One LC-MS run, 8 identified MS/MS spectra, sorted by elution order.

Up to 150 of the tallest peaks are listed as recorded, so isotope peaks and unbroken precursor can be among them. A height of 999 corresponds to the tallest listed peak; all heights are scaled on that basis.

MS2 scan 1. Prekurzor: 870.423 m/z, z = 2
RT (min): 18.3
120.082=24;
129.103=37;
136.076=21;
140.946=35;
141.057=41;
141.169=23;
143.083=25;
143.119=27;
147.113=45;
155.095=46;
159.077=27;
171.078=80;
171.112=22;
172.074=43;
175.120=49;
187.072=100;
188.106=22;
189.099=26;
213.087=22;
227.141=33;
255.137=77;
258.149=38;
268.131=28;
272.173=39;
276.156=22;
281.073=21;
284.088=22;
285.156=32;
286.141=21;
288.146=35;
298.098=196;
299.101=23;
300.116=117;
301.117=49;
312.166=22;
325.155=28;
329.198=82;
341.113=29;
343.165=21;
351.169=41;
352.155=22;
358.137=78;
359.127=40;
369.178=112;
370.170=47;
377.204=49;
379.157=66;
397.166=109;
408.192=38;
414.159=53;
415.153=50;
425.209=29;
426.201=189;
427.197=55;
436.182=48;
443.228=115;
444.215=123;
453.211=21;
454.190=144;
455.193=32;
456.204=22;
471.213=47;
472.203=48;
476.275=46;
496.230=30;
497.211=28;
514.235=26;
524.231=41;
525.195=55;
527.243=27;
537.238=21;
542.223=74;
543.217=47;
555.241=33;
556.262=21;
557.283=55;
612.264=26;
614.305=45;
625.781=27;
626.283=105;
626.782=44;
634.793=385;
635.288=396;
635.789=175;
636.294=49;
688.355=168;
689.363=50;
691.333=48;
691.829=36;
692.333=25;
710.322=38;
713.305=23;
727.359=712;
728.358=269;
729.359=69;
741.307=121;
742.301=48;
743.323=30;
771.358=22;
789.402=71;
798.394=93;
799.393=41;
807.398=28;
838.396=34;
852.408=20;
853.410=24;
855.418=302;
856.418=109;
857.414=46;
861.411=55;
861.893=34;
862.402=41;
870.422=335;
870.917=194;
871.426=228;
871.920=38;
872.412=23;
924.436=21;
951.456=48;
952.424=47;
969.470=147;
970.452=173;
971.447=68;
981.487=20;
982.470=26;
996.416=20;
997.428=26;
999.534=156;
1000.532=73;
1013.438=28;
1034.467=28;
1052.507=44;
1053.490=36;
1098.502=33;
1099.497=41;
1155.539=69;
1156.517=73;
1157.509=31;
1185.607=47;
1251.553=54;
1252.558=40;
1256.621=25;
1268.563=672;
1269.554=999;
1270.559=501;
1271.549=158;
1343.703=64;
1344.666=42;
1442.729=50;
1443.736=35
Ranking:
  HC[Carbamidomethyl]VSAGEPITPDVTEK	high
Fragment assignments: 129.103 is y1-H2O, 147.113 is y1, 258.149 is y2-H2O, 276.156 is y2, 298.098 is b2, 299.101 is b2+i, 369.178 is a3, 377.204 is y3, 379.157 is b3-H2O, 397.166 is b3, 443.228 is y8-NH3^2, 476.275 is y4, 527.243 is a5, 555.241 is b5, 612.264 is b6, 688.355 is y6, 689.363 is y6+i, 713.305 is a7, 741.307 is b7, 789.402 is y7, 861.411 is precursor-H2O^2, 861.893 is precursor-NH3^2, 862.402 is precursor-NH3^2+i, 870.422 is precursor^2, 870.917 is precursor^2+i, 871.426 is precursor^2+2i, 871.920 is precursor^2+3i, 951.456 is b9, 999.534 is y9, 1000.532 is y9+i, 1034.467 is b10-H2O, 1052.507 is b10, 1185.607 is y11, 1256.621 is y12, 1442.729 is y14, 1443.736 is y14+i

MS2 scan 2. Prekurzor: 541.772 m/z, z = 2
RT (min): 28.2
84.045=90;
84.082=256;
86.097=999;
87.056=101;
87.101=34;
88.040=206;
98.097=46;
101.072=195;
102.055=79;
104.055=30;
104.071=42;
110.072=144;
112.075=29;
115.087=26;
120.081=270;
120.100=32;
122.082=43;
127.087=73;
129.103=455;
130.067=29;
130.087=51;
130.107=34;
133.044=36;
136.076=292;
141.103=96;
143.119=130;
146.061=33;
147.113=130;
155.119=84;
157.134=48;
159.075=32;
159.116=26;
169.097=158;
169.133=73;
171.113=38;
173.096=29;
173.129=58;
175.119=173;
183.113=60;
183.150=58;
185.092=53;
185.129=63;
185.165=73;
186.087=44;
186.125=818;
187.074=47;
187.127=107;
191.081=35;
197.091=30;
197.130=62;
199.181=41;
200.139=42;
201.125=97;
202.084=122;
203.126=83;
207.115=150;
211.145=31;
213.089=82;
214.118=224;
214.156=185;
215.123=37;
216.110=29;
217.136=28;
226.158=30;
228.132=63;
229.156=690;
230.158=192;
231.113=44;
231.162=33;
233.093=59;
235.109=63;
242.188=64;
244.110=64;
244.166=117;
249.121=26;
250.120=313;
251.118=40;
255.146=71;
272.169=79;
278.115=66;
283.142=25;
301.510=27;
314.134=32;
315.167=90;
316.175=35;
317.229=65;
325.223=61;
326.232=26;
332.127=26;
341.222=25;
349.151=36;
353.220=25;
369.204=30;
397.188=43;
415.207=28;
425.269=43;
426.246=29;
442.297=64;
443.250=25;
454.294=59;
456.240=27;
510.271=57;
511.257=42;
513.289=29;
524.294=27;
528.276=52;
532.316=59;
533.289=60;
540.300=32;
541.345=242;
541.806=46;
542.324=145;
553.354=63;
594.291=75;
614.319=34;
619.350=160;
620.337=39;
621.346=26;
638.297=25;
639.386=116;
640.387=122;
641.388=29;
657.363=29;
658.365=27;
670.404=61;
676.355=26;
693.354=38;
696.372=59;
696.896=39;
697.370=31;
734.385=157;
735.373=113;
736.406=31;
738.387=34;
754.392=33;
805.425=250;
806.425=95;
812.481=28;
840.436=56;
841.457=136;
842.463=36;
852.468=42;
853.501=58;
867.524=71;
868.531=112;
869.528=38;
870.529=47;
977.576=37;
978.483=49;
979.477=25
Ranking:
  NYADSFLPR	high
Fragment assignments: 86.097 is L/I immonium, 87.056 is a1, 87.101 is L/I immonium+i, 88.040 is D immonium, 120.081 is F immonium, 136.076 is Y immonium, 175.119 is y1, 250.120 is a2, 255.146 is y2-NH3, 272.169 is y2, 278.115 is b2, 332.127 is b3-NH3, 349.151 is b3, 532.316 is y4, 619.350 is y5, 734.385 is y6, 805.425 is y7, 806.425 is y7+i

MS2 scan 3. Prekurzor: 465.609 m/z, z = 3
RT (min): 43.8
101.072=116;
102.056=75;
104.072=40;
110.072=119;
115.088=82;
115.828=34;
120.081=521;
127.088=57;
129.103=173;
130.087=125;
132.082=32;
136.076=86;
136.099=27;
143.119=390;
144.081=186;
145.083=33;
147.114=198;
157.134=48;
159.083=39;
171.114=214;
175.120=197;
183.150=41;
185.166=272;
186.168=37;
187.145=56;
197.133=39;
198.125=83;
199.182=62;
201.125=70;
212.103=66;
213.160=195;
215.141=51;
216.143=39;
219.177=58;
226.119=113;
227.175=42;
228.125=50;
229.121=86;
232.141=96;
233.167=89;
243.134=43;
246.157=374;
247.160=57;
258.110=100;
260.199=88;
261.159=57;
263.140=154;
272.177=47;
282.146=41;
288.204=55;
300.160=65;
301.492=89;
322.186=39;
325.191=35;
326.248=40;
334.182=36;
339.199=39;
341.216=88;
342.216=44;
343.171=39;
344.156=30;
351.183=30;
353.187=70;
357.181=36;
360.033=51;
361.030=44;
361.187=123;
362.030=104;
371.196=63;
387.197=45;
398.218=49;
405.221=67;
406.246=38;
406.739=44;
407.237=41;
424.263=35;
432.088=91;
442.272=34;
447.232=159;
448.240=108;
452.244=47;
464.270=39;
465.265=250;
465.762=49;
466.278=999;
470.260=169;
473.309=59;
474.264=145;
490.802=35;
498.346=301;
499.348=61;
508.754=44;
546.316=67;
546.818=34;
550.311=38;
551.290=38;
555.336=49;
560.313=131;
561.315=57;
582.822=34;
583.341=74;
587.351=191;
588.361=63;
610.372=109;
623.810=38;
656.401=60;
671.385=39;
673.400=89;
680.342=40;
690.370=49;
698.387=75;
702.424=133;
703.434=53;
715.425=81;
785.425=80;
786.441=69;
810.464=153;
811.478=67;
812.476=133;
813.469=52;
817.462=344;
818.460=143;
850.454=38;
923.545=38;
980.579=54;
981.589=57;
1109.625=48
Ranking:
  IVQELPQLLDAR	high
Fragment assignments: 101.072 is Q immonium, 102.056 is E immonium, 175.120 is y1, 185.166 is a2, 186.168 is a2+i, 213.160 is b2, 229.121 is y4-NH3^2, 246.157 is y2, 247.160 is y2+i, 341.216 is b3, 342.216 is b3+i, 343.171 is y3-H2O, 344.156 is y3-NH3, 361.187 is y3, 371.196 is int QEL, 398.218 is y7-NH3^2, 406.739 is y7^2, 407.237 is y7^2+i, 452.244 is b4-H2O, 470.260 is b4, 474.264 is y4, 582.822 is y10-H2O^2, 583.341 is b5, 587.351 is y5, 698.387 is y6-NH3, 812.476 is y7

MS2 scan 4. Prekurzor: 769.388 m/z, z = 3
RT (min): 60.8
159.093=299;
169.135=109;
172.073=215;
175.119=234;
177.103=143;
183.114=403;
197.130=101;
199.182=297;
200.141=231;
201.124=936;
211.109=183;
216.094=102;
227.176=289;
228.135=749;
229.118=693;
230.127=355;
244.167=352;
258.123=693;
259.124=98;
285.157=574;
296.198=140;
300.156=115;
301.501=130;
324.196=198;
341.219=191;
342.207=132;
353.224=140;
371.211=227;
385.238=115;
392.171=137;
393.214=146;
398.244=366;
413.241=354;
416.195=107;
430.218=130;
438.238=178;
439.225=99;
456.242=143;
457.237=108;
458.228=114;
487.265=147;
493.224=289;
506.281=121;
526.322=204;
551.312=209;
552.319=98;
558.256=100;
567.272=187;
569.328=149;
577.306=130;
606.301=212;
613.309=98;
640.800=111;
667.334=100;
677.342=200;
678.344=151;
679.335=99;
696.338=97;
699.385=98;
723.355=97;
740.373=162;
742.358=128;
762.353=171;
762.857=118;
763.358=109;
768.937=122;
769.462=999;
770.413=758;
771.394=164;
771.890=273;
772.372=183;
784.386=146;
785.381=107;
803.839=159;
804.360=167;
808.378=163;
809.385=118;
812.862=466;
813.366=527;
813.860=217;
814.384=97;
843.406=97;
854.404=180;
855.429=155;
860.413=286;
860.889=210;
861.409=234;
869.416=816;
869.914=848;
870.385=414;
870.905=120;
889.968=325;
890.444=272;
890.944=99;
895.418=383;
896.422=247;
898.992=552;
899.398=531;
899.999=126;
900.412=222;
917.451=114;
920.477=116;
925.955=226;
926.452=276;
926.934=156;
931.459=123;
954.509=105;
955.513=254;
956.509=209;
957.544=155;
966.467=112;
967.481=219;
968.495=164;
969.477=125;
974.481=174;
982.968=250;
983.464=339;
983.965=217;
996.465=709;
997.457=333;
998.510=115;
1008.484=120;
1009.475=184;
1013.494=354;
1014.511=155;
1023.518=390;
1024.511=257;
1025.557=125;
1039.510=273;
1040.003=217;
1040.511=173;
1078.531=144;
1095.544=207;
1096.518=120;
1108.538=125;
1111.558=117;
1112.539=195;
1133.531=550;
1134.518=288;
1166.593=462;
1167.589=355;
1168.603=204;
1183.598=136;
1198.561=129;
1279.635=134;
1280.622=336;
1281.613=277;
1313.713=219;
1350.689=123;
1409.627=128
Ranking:
  EVLNILTNEFHTSMALTGC[Carbamidomethyl]R	high
Fragment assignments: 175.119 is y1, 201.124 is a2, 211.109 is b2-H2O, 229.118 is b2, 324.196 is b3-H2O, 341.219 is int LNI, 342.207 is b3, 392.171 is y3, 438.238 is b4-H2O, 439.225 is b4-NH3, 456.242 is b4, 458.228 is int LTNE, 493.224 is y4, 551.312 is b5-H2O, 552.319 is b5-H2O+i, 558.256 is y10-H2O^2, 567.272 is y10^2, 569.328 is b5, 606.301 is y5, 640.800 is y11^2, 677.342 is y6, 678.344 is y6+i, 762.353 is y13^2, 762.857 is y13^2+i, 763.358 is y13^2+2i, 804.360 is y14-NH3^2, 808.378 is y7, 809.385 is y7+i, 812.862 is y14^2, 813.366 is y14^2+i, 813.860 is y14^2+2i, 860.413 is y15-H2O^2, 860.889 is y15-NH3^2, 869.416 is y15^2, 869.914 is y15^2+i, 895.418 is y8, 896.422 is y8+i, 917.451 is y16-NH3^2, 925.955 is y16^2, 926.452 is y16^2+i, 982.968 is y17^2, 983.464 is y17^2+i, 983.965 is y17^2+2i, 996.465 is y9, 1039.510 is y18^2, 1040.003 is y18^2+i, 1040.511 is y18^2+2i, 1133.531 is y10, 1409.627 is y12

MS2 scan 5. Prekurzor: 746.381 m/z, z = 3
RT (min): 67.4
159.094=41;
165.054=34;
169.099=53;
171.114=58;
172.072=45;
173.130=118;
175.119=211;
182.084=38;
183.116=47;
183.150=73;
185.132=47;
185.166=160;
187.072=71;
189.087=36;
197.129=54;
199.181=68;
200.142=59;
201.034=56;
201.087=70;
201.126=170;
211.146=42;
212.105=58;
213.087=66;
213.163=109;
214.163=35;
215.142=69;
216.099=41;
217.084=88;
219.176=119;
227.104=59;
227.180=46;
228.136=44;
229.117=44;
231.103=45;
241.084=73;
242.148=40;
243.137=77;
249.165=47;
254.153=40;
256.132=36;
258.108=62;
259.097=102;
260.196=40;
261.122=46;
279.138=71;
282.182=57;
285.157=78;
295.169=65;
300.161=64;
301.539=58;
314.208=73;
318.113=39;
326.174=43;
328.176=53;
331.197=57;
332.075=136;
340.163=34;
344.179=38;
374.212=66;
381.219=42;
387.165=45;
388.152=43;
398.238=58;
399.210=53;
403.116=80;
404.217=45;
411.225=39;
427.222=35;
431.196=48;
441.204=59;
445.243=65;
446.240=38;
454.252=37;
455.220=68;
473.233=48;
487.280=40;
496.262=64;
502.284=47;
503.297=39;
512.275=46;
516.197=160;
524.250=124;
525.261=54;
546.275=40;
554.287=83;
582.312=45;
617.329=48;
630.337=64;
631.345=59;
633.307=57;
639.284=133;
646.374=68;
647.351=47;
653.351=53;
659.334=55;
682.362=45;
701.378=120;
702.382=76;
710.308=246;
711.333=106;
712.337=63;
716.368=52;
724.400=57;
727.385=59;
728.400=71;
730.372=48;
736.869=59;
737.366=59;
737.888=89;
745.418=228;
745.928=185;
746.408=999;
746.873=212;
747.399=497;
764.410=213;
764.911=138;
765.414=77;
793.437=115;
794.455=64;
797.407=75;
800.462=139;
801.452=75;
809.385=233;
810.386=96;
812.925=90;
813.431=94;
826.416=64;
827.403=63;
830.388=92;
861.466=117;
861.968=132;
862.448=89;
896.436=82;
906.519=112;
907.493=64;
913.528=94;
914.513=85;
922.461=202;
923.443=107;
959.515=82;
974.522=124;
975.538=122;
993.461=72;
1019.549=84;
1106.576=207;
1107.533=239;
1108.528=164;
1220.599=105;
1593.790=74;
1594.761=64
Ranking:
  GAEEEPPPPLQAVLVADSFDR	fairly high
Fragment assignments: 175.119 is y1, 258.108 is b3, 516.197 is b5, 524.250 is y4, 639.284 is y5, 710.308 is b7, 764.410 is y14^2, 764.911 is y14^2+i, 765.414 is y14^2+2i, 809.385 is y7, 810.386 is y7+i, 812.925 is y15^2, 813.431 is y15^2+i, 861.466 is y16^2, 861.968 is y16^2+i, 922.461 is y8

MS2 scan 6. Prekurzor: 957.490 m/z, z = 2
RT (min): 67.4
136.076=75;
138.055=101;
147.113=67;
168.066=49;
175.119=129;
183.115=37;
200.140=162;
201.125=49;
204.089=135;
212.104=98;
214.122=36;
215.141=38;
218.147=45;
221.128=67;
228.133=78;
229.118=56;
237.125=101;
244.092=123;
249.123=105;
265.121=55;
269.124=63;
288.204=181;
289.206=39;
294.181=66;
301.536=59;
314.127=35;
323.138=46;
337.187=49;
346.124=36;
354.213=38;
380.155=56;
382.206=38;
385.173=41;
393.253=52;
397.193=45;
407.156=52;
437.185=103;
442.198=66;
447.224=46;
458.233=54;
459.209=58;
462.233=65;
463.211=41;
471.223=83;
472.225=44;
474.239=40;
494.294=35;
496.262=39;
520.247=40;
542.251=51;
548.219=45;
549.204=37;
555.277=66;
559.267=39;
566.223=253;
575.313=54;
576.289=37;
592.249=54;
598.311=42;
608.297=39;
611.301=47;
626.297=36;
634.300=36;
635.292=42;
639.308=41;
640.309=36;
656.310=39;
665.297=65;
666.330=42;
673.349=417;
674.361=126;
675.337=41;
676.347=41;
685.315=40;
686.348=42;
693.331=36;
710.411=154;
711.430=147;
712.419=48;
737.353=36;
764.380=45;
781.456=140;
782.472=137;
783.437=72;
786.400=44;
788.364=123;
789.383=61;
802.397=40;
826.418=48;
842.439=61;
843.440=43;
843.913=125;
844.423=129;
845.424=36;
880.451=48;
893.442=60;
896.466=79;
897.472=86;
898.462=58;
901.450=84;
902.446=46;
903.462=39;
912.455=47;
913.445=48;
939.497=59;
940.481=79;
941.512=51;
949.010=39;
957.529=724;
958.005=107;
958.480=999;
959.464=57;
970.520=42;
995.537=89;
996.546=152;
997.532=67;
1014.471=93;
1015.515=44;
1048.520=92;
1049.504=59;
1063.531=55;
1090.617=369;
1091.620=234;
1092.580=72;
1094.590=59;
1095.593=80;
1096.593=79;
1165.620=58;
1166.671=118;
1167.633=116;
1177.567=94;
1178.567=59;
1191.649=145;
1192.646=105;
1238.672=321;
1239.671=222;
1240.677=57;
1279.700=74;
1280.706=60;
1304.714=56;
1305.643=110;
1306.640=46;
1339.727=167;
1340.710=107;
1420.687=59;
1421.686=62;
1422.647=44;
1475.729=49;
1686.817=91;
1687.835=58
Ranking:
  NIPNGLQEFLDPLC[Carbamidomethyl]QR	high
Fragment assignments: 175.119 is y1, 200.140 is a2, 228.133 is b2, 463.211 is y3, 559.267 is y4-NH3, 576.289 is y4, 656.310 is y5-NH3, 673.349 is y5, 788.364 is y6, 843.913 is y14^2, 901.450 is y7, 902.446 is y7+i, 1048.520 is y8, 1177.567 is y9, 1178.567 is y9+i, 1305.643 is y10, 1306.640 is y10+i, 1475.729 is y12, 1686.817 is y14

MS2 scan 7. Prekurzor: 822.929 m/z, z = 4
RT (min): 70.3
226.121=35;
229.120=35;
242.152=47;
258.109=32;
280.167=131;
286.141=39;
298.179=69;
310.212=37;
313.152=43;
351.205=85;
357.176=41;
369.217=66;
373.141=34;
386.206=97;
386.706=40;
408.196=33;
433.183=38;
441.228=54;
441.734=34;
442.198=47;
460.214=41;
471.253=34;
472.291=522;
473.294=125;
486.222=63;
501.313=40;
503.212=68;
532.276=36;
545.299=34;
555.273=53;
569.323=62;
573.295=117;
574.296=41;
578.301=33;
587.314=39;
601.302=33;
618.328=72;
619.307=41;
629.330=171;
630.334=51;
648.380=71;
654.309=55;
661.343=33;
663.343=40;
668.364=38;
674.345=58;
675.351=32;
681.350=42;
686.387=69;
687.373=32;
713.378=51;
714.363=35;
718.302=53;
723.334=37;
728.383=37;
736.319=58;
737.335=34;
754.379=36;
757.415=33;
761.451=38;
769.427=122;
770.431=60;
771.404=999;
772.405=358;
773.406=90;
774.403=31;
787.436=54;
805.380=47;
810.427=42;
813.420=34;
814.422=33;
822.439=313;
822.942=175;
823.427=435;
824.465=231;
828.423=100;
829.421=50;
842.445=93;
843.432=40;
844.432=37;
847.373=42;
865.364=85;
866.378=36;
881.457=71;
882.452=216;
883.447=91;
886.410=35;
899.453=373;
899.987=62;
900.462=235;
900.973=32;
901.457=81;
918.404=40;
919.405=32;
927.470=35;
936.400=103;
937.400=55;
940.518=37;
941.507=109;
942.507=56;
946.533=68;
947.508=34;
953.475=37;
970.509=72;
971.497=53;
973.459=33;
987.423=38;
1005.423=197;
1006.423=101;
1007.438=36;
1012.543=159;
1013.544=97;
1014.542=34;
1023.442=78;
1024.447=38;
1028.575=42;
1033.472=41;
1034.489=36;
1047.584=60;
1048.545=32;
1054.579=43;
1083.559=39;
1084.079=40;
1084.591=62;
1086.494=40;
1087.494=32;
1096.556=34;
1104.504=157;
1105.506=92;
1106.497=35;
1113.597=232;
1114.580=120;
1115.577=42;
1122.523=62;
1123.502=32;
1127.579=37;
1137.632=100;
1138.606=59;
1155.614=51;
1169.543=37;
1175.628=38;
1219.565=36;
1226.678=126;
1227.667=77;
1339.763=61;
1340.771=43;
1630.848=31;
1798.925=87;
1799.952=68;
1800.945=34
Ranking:
  LDQESYEASVPISAPAGSFLLTIQPSDPISR	high
Fragment assignments: 226.121 is int QP, 229.120 is b2, 242.152 is int IQ, 258.109 is int QE, 280.167 is int PIS-H2O, 298.179 is int PIS, 310.212 is int VPI, 313.152 is int QPS, 357.176 is b3, 369.217 is int PISA, 386.206 is y7^2, 386.706 is y7^2+i, 441.228 is y8-H2O^2, 472.291 is y4, 473.294 is y4+i, 486.222 is b4, 587.314 is y5, 674.345 is y6, 675.351 is y6+i, 718.302 is b6-H2O, 736.319 is b6, 754.379 is y7-NH3, 771.404 is y7, 772.405 is y7+i, 773.406 is y7+2i, 774.403 is y7+3i, 787.436 is y14^2, 842.445 is y16-H2O^2, 865.364 is b7, 881.457 is y8-H2O, 882.452 is y8-NH3, 899.453 is y8, 899.987 is y17^2, 900.462 is y8+i, 918.404 is b8-H2O, 919.405 is b8-H2O+i, 936.400 is b8, 937.400 is b8+i, 970.509 is y19-NH3^2, 1005.423 is b9-H2O, 1006.423 is b9-H2O+i, 1012.543 is y9, 1013.544 is y9+i, 1014.542 is y9+2i, 1023.442 is b9, 1024.447 is b9+i, 1084.079 is y21^2, 1096.556 is y10-NH3, 1104.504 is b10-H2O, 1105.506 is b10-H2O+i, 1113.597 is y10, 1219.565 is b11, 1226.678 is y11, 1339.763 is y12, 1340.771 is y12+i

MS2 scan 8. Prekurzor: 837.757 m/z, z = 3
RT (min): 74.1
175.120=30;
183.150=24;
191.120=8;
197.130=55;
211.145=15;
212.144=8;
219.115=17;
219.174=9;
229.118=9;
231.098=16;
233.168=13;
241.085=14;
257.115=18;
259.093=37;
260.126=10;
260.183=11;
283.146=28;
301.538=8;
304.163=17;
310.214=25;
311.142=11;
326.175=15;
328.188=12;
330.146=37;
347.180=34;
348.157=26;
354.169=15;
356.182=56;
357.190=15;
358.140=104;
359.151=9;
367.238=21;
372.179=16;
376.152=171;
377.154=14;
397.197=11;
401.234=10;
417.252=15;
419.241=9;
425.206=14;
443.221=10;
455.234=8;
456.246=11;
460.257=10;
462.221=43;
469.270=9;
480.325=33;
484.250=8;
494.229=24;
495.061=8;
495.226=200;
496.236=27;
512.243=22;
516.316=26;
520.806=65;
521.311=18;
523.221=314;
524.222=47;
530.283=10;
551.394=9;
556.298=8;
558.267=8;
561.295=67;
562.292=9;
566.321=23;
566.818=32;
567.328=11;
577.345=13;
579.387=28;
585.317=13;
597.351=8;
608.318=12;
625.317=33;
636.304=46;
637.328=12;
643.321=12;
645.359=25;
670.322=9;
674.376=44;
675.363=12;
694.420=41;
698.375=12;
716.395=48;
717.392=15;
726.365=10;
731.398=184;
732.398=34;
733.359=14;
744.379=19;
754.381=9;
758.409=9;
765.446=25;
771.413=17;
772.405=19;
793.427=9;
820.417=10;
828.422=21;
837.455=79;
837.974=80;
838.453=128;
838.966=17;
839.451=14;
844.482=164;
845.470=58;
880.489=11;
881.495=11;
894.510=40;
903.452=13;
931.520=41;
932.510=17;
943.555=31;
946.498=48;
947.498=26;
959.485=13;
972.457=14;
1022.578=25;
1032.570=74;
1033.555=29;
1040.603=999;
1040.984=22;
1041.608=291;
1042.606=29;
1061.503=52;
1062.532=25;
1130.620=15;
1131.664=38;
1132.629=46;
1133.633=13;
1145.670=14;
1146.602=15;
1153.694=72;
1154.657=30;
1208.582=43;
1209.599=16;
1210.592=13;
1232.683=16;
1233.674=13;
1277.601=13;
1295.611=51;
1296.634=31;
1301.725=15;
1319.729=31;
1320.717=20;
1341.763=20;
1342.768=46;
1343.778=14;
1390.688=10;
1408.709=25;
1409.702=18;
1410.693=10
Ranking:
  EEIFGPVMSILSFDTEAEVLER	fairly high
Fragment assignments: 175.120 is y1, 231.098 is a2, 241.085 is b2-H2O, 259.093 is b2, 304.163 is y2, 354.169 is b3-H2O, 372.179 is b3, 417.252 is y3, 516.316 is y4, 558.267 is b5-H2O, 645.359 is y5, 716.395 is y6, 754.381 is b7-H2O, 828.422 is y7-NH3, 946.498 is y8, 947.498 is y8+i, 959.485 is y17-H2O^2, 972.457 is b9-H2O, 1061.503 is y9, 1208.582 is y10, 1277.601 is y11-H2O, 1295.611 is y11, 1390.688 is y12-H2O, 1408.709 is y12, 1409.702 is y12+i

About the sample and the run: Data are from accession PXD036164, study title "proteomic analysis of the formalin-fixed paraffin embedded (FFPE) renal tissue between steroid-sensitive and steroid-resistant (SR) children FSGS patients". organism=Homo sapiens. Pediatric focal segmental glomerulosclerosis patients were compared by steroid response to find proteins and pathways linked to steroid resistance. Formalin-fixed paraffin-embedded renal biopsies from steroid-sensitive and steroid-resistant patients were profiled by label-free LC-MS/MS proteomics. FFPE sections deparaffinized (xylene, ethanol series), lysed/reduced/alkylated at 99°C, trypsin digested, C18 desalted; EASY-nLC 1200 C18 75 min gradient on Q Exactive HF-X, DDA, HCD. Sample conditions: material: kidney biopsy, formalin-fixed paraffin-embedded; clinical group: focal segmental glomerulosclerosis (children). Peptides were produced with trypsin as the protease. Note that fragmentation was by HCD.